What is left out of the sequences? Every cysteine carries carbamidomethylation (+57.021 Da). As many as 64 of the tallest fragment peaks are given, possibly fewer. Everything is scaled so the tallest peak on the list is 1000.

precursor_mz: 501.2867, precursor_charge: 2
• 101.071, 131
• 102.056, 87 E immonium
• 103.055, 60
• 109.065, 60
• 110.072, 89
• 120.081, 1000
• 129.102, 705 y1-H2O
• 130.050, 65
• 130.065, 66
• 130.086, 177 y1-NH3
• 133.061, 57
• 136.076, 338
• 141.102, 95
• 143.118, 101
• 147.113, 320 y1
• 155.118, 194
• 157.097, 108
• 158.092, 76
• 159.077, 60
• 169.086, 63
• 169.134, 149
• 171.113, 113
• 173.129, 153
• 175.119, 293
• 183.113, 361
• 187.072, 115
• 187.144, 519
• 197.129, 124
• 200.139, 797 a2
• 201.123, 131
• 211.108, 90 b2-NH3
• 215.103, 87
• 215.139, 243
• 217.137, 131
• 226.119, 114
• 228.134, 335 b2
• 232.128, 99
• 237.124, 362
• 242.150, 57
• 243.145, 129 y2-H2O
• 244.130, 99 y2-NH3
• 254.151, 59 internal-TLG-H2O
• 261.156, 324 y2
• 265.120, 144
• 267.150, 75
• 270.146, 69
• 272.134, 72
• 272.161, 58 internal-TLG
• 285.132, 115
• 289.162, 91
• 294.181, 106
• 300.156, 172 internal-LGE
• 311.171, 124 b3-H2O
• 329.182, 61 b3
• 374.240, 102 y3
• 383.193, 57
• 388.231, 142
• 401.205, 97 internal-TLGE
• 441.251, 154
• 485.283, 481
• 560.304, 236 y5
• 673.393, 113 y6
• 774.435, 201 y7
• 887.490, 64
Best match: NLTLGEINK
Conf.: 0.99
Modified residues: none | Formula: C43H76N12O15 | Theoretical neutral mass: 1000.5553 Da | Bonds covered: 6 of 8 | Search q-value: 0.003 | Precursor neutral mass: 1000.559 Da | Cleavage: one end was not made by the enzyme

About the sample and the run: The specimen is from Arabidopsis thaliana. The sample: genotype: FER-GFP transgenic; treatment: FER-GFP pull-down. Digested with trypsin. Data were collected with HCD fragmentation on Q Exactive Plus.